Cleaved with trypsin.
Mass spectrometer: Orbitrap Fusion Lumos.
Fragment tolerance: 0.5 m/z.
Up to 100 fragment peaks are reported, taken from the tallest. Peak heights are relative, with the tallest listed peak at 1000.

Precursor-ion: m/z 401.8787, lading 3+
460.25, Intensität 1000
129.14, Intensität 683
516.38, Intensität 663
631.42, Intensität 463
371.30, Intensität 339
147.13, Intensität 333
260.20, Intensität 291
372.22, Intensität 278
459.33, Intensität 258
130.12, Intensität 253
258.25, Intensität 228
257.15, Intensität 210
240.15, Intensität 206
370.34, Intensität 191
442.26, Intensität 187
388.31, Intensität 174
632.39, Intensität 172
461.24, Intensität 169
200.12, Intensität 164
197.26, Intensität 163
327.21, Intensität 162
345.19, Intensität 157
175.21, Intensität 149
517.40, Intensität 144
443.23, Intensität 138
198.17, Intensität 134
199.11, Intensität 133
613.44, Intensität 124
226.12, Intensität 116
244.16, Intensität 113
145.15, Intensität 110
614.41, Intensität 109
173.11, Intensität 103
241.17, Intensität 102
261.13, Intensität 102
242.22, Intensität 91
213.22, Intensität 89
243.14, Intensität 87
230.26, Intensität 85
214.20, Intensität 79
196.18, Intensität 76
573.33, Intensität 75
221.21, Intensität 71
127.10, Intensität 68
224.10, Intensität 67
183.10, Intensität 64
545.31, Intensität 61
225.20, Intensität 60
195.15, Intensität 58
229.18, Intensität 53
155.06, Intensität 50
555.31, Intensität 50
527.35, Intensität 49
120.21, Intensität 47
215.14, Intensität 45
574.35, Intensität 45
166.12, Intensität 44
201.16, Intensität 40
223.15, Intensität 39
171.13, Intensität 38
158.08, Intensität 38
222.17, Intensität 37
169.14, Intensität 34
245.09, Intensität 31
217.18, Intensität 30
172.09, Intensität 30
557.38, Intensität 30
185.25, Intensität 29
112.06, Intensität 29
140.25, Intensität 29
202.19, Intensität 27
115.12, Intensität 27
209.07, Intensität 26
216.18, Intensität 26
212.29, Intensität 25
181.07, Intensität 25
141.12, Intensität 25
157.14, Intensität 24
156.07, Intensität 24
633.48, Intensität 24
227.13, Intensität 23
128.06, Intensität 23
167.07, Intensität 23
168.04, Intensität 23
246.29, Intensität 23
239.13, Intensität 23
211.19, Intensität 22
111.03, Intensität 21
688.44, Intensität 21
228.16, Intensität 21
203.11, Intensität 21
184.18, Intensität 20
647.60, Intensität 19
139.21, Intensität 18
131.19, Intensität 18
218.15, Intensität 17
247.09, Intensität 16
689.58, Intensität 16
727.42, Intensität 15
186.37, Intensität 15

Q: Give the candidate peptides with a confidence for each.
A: {"KQEEETAQLK": "probable"}

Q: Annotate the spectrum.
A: 129.14 y1-18 or b2^2+; 147.13 y1; 229.18 a2; 230.26 y4^2+; 239.13 b2-18; 240.15 b2-17; 257.15 b2; 258.25 b4^2+; 260.20 y2; 345.19 y6^2+; 388.31 y3; 442.26 y4-17; 459.33 y4

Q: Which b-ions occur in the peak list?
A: b2 and b4.

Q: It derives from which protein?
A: Rab GTPase-activating protein 1-like, isoform 10 (RABGAP1L, B7ZAP0), residues 78 to 87.

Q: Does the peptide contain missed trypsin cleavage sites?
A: missed=1; after K1.

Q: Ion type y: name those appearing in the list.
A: y1, y2, y3, y4 and y6.